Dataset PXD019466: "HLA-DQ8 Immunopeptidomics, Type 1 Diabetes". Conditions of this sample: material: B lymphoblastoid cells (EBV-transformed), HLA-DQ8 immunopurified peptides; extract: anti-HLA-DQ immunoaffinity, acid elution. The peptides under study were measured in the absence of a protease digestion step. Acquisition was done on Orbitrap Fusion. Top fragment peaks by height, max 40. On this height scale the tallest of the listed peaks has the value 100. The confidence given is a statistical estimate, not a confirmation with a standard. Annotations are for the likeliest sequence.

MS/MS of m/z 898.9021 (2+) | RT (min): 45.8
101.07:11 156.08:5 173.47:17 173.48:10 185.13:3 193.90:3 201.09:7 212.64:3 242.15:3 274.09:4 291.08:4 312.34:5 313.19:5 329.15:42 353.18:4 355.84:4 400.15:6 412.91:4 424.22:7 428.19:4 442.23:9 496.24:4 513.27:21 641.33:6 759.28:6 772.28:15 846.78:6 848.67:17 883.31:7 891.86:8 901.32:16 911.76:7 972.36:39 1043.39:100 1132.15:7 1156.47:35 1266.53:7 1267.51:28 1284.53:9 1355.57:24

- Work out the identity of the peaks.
  156.08 y1 +H
400.15 y3 +DE
772.28 y6 +NEE
901.32 y7 +E
972.36 y8 +A
1043.39 y9 +A
1156.47 y10 +I
1284.53 y11 +Q
1355.57 y12 +A
201.09 b2 +AE
329.15 b3 +Q
442.23 b4 +L
513.27 b5 +A
641.33 b6 +Q
883.31 y7-H2O
1266.53 y11-H2O
1267.51 y11-NH3
424.22 b4-H2O
496.24 b5-NH3
185.13 int LA
242.15 int QL
313.19 int QLA
101.07 imm Q

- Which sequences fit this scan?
    AEQLAQIAAENEEDEH - 0.99

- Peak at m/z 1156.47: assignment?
  Identity of m/z 1156.47: y10 - the last 10 residues (IAAENEEDEH), charge 1+.

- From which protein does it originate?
  Rho GDP-dissociation inhibitor 1 (ARHGDIA, P52565), residues 8 to 23.

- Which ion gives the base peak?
  Ion: y9. m/z: 1043.39. Corresponds to the last 9 residues (AAENEEDEH), charge 1+.

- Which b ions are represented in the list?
  b2, b3, b4, b5 and b6.